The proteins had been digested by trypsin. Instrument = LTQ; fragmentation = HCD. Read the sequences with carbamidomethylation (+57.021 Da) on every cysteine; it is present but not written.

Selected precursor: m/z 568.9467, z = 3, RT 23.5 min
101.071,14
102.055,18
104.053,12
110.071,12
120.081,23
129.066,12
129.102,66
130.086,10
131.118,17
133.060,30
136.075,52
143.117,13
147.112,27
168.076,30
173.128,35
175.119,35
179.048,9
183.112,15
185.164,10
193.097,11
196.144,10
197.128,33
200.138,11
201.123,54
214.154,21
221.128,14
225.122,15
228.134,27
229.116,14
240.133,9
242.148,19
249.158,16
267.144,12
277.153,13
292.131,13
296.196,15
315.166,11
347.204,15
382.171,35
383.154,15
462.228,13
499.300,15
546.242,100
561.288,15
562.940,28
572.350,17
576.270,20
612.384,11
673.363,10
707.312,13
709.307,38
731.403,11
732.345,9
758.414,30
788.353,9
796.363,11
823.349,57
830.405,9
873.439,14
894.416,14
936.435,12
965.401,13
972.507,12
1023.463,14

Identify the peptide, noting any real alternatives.
QIEQLKEEMNDATR (prob. 0.98)

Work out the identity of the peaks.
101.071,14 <a1>
102.055,18 <imm. E>
104.053,12 <imm. M>
110.071,12 <?>
120.081,23 <?>
129.066,12 <?>
129.102,66 <?>
130.086,10 <?>
131.118,17 <?>
133.060,30 <?>
136.075,52 <?>
143.117,13 <?>
147.112,27 <?>
168.076,30 <?>
173.128,35 <?>
175.119,35 <y1>
179.048,9 <?>
183.112,15 <?>
185.164,10 <?>
193.097,11 <?>
196.144,10 <?>
197.128,33 <?>
200.138,11 <?>
201.123,54 <?>
214.154,21 <a2>
221.128,14 <?>
225.122,15 <b2-NH3>
228.134,27 <?>
229.116,14 <?>
240.133,9 <?>
242.148,19 <b2>
249.158,16 <?>
267.144,12 <?>
277.153,13 <?>
292.131,13 <?>
296.196,15 <?>
315.166,11 <?>
347.204,15 <y3>
382.171,35 <?>
383.154,15 <?>
462.228,13 <y4>
499.300,15 <?>
546.242,100 <?>
561.288,15 <?>
562.940,28 <precursor-H2O^3+>
572.350,17 <?>
576.270,20 <y5>
612.384,11 <?>
673.363,10 <?>
707.312,13 <y6>
709.307,38 <?>
731.403,11 <?>
732.345,9 <y12^2+>
758.414,30 <?>
788.353,9 <?>
796.363,11 <?>
823.349,57 <?>
830.405,9 <?>
873.439,14 <?>
894.416,14 <?>
936.435,12 <?>
965.401,13 <y8>
972.507,12 <?>
1023.463,14 <?>

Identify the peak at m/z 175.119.
You are looking at y1 at m/z 175.119, which corresponds to the last residue (R), charge 1+.

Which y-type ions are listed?
y1, y3, y4, y5, y6, y8 and y12.

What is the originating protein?
Vacuolar sorting protein 18 (VPS18, F4IDS7), residues 798 to 811; number of other genes with the same peptide: 3.

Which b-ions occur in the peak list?
b2.